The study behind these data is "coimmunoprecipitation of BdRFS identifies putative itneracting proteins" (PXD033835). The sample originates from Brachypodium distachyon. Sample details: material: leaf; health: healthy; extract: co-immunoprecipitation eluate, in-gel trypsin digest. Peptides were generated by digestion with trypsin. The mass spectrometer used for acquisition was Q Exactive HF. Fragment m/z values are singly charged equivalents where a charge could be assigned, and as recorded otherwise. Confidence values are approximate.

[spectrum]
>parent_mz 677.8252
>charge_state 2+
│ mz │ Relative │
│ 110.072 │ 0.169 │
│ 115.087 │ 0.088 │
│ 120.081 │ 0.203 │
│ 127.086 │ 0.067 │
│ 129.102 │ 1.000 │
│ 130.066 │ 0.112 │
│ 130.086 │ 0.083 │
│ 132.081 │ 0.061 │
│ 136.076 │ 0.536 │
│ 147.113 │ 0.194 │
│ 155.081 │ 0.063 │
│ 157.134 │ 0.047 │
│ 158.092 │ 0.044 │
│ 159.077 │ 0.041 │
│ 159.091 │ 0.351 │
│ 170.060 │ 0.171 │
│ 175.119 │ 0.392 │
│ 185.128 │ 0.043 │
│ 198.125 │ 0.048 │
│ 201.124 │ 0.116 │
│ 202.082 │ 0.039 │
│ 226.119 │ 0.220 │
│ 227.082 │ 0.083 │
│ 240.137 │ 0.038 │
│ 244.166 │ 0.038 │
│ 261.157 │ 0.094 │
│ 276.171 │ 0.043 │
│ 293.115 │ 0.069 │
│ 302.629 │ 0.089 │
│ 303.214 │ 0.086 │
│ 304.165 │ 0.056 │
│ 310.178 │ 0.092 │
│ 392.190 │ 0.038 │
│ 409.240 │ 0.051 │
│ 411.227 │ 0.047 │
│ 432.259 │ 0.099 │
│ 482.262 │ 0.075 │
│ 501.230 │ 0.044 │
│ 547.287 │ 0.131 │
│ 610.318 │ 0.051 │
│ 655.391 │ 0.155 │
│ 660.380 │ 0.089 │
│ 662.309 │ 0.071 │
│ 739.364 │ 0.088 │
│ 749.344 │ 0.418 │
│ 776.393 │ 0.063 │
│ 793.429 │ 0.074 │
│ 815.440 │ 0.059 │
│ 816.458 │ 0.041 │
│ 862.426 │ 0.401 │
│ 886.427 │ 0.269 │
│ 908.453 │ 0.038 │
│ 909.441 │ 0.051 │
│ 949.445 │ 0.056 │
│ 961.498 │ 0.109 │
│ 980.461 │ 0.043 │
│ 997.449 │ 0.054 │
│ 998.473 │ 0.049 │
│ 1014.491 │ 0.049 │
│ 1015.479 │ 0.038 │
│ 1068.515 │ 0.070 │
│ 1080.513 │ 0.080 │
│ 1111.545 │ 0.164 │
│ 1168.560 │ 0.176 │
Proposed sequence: WGPQFEQATYK
Conf.: high
Modified residues: none; Formula: C64H87N15O18; Intensity explained: 43%; Cleavages seen: 10 of 10; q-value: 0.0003; Organism: Brachypodium distachyon; Neutral mass: 1353.636 Da; Stretches of unproven order: none
Matched peaks:
Imm-F: 120.081
y1-H2O: 129.102
y1-NH3: 130.086
Imm-Y: 136.076
y1: 147.113
Imm-W: 159.091
y2: 310.178
y3: 411.227
y4: 482.262
y5: 610.318
y6: 739.364
y7: 886.427
y8-NH3: 997.449
y8: 1014.491
y9: 1111.545
y10: 1168.560